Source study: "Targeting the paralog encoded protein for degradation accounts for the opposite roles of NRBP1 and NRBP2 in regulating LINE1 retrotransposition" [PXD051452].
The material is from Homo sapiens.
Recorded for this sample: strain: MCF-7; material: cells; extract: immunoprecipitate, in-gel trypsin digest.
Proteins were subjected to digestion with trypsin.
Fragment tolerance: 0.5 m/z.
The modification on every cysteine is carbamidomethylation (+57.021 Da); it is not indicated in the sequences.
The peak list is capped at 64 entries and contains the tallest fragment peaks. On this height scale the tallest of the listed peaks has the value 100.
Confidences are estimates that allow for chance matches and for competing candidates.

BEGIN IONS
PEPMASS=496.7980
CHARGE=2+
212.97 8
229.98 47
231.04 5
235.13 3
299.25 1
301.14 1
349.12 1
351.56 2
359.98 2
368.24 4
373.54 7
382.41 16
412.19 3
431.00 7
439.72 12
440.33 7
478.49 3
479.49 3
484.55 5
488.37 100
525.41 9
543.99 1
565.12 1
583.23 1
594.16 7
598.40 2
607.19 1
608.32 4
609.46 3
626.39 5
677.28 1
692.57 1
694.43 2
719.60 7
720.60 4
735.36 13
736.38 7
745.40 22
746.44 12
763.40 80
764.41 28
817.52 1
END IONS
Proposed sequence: TKGFAITVR 55%
Observed mass: 991.581 Da
Fragment matches:
* 488.37 = y4
* 763.40 = y7
* 382.41 = y7++
* 229.98 = b2
* 719.60 = b7
* 745.40 = y7-H2O
* 212.97 = b2-NH3
* 720.60 = b7 13C
* 746.44 = y7-H2O 13C
* 764.41 = y7 13C